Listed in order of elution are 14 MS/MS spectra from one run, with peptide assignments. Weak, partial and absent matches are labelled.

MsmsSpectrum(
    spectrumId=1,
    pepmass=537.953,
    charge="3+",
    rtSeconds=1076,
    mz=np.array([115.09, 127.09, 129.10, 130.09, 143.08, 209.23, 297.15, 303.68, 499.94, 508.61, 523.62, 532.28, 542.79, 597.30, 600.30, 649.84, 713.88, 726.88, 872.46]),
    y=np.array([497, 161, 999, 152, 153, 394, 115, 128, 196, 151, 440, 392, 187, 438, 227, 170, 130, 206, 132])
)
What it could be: no reliable match
Precursor neutral mass: 1610.837 Da

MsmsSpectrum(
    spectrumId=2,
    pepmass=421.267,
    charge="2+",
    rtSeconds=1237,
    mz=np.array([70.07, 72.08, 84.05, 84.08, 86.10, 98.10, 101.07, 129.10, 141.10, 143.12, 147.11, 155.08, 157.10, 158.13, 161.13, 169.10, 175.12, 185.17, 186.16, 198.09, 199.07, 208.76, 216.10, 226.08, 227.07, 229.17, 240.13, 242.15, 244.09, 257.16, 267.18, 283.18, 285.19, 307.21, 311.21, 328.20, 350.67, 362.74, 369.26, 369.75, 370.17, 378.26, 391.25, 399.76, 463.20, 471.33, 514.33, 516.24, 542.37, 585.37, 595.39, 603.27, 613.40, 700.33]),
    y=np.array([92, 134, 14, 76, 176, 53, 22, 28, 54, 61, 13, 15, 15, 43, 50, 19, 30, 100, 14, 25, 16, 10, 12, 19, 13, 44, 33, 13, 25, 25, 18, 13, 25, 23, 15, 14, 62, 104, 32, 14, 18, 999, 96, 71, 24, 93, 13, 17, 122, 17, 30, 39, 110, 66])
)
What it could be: no confident match
Precursor neutral mass: 840.519 Da

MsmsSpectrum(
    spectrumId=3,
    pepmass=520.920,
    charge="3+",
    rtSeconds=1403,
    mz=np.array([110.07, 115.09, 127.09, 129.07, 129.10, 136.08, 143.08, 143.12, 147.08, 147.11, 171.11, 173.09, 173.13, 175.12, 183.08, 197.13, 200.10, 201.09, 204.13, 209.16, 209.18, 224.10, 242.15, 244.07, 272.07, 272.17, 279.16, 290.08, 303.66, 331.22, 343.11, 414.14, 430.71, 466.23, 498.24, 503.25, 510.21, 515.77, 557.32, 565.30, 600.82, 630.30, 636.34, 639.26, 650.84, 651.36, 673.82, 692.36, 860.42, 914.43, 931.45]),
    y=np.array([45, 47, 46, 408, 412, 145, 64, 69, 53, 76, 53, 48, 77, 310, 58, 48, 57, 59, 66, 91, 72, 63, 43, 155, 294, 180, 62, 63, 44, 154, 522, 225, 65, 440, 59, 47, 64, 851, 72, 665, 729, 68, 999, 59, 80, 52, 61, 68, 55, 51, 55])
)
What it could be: unassigned
Precursor neutral mass: 1559.738 Da

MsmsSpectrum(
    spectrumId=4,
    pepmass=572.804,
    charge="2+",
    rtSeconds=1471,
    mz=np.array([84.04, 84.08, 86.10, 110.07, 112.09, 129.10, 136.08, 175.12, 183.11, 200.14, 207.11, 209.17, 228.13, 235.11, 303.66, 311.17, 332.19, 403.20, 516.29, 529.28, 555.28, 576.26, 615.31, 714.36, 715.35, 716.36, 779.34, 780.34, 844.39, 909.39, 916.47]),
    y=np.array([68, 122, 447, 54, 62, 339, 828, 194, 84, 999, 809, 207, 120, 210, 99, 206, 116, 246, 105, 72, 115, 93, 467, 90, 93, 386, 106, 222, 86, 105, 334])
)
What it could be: not identified
Precursor neutral mass: 1143.593 Da

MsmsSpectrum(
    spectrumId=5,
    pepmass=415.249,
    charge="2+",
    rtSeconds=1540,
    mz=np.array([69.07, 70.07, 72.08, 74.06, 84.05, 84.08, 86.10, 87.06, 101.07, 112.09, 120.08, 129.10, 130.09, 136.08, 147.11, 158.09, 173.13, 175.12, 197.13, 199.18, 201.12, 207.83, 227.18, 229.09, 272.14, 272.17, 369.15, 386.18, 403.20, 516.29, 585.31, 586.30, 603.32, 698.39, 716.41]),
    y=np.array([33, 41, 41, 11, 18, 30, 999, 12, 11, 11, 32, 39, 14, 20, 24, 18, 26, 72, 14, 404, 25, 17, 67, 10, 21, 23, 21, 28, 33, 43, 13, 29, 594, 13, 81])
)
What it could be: {"IISLNNR": "strong, 90%"}
Share of listed intensity explained: 87%
Precursor neutral mass: 828.483 Da
What each peak is: [(86.10, "immonium L/I"), (87.06, "immonium N"), (112.09, "immonium R-NH3"), (158.09, "y1-NH3"), (173.13, "IS-CO internal"), (175.12, "y1"), (199.18, "a2"), (201.12, "IS internal"), (227.18, "b2"), (229.09, "NN internal"), (272.14, "y2-NH3"), (386.18, "y3-NH3"), (403.20, "y3"), (516.29, "y4"), (585.31, "y5-H2O"), (586.30, "y5-NH3"), (603.32, "y5"), (698.39, "y6-H2O"), (716.41, "y6")]

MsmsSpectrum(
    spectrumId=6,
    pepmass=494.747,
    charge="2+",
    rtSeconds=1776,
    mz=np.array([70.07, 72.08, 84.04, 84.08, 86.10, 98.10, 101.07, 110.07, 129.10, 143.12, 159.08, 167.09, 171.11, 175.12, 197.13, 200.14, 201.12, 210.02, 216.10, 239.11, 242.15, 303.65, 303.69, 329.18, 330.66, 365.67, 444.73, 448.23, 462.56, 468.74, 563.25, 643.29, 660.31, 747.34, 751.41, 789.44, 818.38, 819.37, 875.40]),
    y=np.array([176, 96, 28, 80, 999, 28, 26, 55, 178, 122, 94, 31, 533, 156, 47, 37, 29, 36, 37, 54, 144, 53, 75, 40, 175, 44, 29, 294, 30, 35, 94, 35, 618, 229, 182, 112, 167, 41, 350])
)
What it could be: not identified
Precursor neutral mass: 987.479 Da

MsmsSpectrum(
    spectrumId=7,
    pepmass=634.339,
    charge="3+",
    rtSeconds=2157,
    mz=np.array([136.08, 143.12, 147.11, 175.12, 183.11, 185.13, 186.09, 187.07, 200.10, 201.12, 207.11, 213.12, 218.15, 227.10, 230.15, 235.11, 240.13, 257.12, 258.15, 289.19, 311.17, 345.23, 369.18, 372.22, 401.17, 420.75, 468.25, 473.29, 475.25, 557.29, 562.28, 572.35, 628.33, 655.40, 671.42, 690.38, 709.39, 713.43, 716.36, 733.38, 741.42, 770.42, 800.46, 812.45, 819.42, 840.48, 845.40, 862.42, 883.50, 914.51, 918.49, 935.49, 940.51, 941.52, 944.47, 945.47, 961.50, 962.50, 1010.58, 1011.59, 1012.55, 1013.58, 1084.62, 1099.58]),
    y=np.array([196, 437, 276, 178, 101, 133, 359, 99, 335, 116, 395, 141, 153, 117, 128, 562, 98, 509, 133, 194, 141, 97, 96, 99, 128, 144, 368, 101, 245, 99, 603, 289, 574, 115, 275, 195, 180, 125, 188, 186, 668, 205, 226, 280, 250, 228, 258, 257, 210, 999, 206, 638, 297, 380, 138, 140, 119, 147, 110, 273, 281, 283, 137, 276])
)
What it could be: no reliable match
Precursor neutral mass: 1899.995 Da

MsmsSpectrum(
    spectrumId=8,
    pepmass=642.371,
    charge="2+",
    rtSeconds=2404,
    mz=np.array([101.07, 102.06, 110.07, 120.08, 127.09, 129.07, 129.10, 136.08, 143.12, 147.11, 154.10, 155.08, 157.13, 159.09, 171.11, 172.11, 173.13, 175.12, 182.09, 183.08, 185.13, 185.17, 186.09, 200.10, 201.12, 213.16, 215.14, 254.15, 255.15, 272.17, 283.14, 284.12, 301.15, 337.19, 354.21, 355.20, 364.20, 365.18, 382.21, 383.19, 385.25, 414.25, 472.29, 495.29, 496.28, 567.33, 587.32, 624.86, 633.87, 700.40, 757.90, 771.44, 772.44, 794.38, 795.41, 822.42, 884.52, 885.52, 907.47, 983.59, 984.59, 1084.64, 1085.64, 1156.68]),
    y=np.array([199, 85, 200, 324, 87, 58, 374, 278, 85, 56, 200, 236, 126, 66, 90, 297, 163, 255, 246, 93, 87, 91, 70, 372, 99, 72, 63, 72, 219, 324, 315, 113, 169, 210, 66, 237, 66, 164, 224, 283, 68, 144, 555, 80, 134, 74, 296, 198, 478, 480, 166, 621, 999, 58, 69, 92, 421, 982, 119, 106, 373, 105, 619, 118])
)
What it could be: unidentified
Precursor neutral mass: 1282.727 Da

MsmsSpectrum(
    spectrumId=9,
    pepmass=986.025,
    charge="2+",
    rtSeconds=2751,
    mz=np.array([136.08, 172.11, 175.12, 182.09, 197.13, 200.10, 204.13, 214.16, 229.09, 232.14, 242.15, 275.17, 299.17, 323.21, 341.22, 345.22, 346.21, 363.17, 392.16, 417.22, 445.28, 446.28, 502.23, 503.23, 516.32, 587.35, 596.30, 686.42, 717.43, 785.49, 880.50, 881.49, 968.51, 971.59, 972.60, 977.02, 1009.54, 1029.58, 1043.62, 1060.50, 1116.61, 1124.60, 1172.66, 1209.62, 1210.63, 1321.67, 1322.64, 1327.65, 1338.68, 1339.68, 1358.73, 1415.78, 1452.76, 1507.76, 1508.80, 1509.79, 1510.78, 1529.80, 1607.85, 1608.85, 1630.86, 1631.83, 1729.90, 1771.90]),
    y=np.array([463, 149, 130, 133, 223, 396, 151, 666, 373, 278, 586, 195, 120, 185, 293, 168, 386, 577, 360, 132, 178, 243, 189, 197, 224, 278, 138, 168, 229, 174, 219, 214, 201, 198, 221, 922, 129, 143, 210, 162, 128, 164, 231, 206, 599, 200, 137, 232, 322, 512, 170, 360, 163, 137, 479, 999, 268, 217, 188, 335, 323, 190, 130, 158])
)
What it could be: no reliable match
Precursor neutral mass: 1970.035 Da
A peptide near this m/z would explain some peaks: QIVTNGGEEASVVVAAVAAGK [z=2] - y2 204.13, b2 242.15, y3 275.17, b3 341.22, y4 346.21, y5 445.28, y6 516.32, y7 587.35, y8 686.42, y9 785.49, y11 971.59

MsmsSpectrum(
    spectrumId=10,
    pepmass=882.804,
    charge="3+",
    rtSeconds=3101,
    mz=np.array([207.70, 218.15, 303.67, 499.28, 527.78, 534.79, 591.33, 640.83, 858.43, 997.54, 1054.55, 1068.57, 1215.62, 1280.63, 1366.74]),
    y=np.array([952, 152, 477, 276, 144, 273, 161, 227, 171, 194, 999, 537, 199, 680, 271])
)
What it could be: {"TMGDRPLILALANPEPEIRPEDAK": "strong, 90%"}
Share of listed intensity explained: 69%
Precursor neutral mass: 2645.390 Da
What each peak is: [(218.15, "y2"), (499.28, "b9²⁺"), (527.78, "y9²⁺"), (534.79, "b10²⁺"), (591.33, "b11²⁺"), (640.83, "y11²⁺"), (997.54, "b9"), (1054.55, "y9"), (1068.57, "b10"), (1280.63, "y11"), (1366.74, "b13")]

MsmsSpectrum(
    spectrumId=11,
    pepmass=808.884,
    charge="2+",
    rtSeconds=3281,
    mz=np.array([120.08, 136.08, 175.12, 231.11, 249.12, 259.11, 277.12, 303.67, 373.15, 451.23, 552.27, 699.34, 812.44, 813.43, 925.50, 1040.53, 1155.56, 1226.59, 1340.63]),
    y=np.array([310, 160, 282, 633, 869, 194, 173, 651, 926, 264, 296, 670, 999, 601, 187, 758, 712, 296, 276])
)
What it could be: unknown
Precursor neutral mass: 1615.753 Da

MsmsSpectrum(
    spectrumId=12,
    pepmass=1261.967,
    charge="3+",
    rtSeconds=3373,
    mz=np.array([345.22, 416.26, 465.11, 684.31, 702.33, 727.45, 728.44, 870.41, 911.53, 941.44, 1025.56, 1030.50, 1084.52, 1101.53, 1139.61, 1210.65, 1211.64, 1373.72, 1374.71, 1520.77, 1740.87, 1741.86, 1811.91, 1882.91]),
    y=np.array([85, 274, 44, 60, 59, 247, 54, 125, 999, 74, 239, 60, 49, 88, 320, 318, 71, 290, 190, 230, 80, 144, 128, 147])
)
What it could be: unidentified
Precursor neutral mass: 3782.879 Da

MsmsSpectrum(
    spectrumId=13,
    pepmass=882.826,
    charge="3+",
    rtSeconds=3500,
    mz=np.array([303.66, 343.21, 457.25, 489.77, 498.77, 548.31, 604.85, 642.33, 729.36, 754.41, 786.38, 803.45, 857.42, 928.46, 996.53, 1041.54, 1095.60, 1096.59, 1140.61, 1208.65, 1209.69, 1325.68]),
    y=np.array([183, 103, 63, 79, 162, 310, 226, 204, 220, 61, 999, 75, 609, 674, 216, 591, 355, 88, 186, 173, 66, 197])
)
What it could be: unassigned
Precursor neutral mass: 2645.456 Da

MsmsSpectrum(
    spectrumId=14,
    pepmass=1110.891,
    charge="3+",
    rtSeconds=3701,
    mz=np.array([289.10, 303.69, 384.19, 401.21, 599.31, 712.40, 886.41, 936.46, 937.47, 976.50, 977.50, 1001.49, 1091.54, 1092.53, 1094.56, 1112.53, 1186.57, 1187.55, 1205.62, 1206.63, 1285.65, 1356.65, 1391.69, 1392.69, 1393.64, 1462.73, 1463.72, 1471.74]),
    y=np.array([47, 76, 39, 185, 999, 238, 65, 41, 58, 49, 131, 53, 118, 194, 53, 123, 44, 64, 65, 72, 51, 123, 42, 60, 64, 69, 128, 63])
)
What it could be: no confident match
Precursor neutral mass: 3329.651 Da

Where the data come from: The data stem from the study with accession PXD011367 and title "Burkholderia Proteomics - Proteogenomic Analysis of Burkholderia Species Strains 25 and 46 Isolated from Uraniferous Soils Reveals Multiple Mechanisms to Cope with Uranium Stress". The sample was sourced from Burkholderia sp. H5.7(2011). Recorded for this sample: strain: SRS-46; genome: SAMN08567954; material: cells; treatment: untreated (no uranium); dose: 0 µM uranium; time: 1 day; medium: 4 M medium with 0.04% yeast extract. The proteins were cleaved with trypsin. MS used: Q Exactive.